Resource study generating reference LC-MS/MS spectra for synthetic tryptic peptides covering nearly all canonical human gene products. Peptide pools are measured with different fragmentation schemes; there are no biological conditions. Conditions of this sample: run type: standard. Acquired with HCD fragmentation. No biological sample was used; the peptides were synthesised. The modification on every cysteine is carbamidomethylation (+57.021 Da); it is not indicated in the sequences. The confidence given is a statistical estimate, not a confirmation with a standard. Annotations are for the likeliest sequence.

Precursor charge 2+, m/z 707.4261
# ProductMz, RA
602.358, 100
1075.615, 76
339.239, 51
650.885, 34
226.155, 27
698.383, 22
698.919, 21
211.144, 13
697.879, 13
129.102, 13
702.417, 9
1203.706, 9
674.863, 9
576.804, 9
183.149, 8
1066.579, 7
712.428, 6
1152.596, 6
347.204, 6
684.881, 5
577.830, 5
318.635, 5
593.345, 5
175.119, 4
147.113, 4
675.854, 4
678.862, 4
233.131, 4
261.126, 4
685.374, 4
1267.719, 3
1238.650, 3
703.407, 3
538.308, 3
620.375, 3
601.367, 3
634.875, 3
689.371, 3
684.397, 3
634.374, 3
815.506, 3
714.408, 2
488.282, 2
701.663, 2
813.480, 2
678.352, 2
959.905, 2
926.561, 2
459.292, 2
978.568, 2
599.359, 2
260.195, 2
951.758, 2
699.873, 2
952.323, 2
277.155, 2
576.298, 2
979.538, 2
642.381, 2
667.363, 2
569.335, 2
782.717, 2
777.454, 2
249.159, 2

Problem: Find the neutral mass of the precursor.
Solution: Computed: 1412.838 Da. Method: (m/z − 1.00728) × 2.

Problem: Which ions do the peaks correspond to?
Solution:
y1 +K 147.113
y2 +L 260.195
y4 +NN 488.282
y5 +I 601.367
y6 +T 702.417
y7 +I 815.506
y8 +Y 978.568
y9 +P 1075.615
y9++ 538.308
y10 +K 1203.706
y10++ 602.358
y11++ +P 650.885
b2 +LP 211.144
b3 +K 339.239
b5 +PY 599.359
b6 +I 712.428
b7 +T 813.480
b8 +I 926.561
b10++ +NN 577.830
b11 +L 1267.719
b11++ 634.374
y1-H2O 129.102
y6-H2O 684.397
y10-H2O++ 593.345
y11-NH3++ 642.381
a2 183.149
p-NH3++ 698.919
int PK 226.155
int YI-CO 249.159
int YI 277.155
b11++ 13C 634.875

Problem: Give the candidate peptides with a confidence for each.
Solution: LPKPYITINNLK, 99%

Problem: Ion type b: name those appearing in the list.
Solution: b2, b3, b5, b6, b7, b8, b10 and b11.